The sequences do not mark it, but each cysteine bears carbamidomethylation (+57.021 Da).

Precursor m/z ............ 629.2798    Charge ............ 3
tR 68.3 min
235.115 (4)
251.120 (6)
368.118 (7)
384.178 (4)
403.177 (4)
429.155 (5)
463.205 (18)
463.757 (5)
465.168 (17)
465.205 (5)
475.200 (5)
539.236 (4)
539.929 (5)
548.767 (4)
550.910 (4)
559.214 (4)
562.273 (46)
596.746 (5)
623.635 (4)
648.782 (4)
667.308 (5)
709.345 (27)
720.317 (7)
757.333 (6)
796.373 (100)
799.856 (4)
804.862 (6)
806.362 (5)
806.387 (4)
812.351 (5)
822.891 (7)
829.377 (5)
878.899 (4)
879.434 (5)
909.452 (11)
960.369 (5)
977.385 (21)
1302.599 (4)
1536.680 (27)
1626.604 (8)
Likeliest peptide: MFAPHDDYLSFVCQR
Certainty: high, 99%
Not ruled out: -
Theoretical neutral mass: 1884.8287 Da
Mass error: -5.9 ppm
Share of listed intensity explained: 67%
Bond coverage: 7 of 14
Order not fixed by the main ion series: M1-A3, H5-Y8, C13-R15
Annotation: y3 +CQR at 463.205 | y4 +V at 562.273 | y5 +F at 709.345 | y6 +S at 796.373 | y7 +L at 909.452 | y11^2 at 720.317 | y12 +P at 1536.680 | b8 at 977.385 | a2 at 251.120 | HDD internal at 368.118 | PHDD internal at 465.168

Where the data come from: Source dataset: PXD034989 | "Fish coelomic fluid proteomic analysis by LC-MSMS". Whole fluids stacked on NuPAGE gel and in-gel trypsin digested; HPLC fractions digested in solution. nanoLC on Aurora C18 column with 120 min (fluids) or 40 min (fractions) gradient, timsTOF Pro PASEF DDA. Enzyme: trypsin. MS instrument: timsTOF Pro.